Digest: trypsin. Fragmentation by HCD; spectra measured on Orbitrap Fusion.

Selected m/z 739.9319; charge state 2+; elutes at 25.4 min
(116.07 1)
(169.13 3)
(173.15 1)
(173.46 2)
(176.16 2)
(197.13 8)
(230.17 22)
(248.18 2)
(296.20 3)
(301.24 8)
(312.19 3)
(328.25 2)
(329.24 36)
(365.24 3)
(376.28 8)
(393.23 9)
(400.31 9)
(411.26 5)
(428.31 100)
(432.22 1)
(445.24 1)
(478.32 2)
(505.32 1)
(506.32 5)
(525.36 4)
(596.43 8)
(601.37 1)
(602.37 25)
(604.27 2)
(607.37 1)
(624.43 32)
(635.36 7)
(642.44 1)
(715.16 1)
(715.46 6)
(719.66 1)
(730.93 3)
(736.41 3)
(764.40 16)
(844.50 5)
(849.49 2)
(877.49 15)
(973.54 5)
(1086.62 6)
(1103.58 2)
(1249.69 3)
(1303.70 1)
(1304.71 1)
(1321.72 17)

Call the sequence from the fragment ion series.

A neutral mass of 1477.849 Da follows from the precursor at m/z 739.9319 with charge 2+.

From a start of water plus a proton (19.018), the y ions read from the C-terminal end:
y1 376.28: +357.26 = K(+229.16)
y2 505.32: +129.04 = E
y3 602.37: +97.05 = P
y4 715.46: +113.09 = L/I
y5 844.50: +129.04 = E
y6 973.54: +129.04 = E
y7 1086.62: +113.08 = L/I
From the final y ion to the whole peptide (MH+): 392.24 = Y with the terminal +229.16

Stepping through the b ions from the N-terminus, beginning from a proton (1.007):
b1 393.23: +392.22 = Y with the terminal +229.16
b2 506.32: +113.09 = L/I
b3 635.36: +129.04 = E
b4 764.40: +129.04 = E
b5 877.49: +113.09 = L/I
b7 1103.58: +226.09 = a gap that may be E + P (this step gives no order)
MH+ less water exceeds the last b ion by 357.27, corresponding to K(+229.16)

Calculated mass 1477.843 Da; matched peptide (tmt)-YLEELPEK(tmt). These steps cannot tell L from I.

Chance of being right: 99%
What each peak is: intact tag at 230.17, a1 at 365.24, y1 at 376.28, b1 at 393.23, a2 at 478.32, y2 at 505.32, b2 at 506.32, y3 at 602.37, a3 at 607.37, b3 at 635.36, y4 at 715.46, precursor-H2O 2+ at 730.93, a4 at 736.41, b4 at 764.40, y5 at 844.50, a5 at 849.49, b5 at 877.49, y6 at 973.54, y7 at 1086.62, b7 at 1103.58